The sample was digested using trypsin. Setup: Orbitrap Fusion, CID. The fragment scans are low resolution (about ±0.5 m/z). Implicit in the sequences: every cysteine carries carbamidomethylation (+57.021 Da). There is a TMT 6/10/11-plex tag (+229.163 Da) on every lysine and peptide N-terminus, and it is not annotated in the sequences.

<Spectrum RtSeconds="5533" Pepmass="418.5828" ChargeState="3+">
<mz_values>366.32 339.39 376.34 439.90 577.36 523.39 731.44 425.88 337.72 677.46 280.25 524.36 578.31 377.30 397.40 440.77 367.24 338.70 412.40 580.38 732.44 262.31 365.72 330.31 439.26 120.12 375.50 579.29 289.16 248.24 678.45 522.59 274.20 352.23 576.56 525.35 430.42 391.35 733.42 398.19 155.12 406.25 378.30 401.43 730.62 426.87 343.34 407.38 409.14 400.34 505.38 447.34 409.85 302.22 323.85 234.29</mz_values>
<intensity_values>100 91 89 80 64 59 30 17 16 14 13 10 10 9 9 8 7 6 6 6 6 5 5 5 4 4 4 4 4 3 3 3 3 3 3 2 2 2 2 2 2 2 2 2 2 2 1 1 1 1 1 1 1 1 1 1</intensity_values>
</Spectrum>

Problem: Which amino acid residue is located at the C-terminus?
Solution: K (lysine).

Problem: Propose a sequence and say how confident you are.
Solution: ISM(ox)PGFK
Estimated probability: 99%
Could also be: none in contention

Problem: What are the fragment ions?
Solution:
ion	m/z
F immonium	120.12
y2(2+)	262.31
b4(2+)	337.72
y4(2+)	339.39
b5(2+)	366.32
y1	376.34
y1 iso1	377.30
b2-18	412.40
b2	430.42
b6(2+)	439.90
y2	523.39
y2 iso1	524.36
b3	577.36
b3 iso1	578.31
y3	580.38
y4	677.46
y4 iso1	678.45
b5	731.44
b5 iso1	732.44

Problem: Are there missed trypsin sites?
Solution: None.

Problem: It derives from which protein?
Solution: Neuroblast differentiation-associated protein AHNAK (AHNAK, Q09666), residues 2774 to 2780.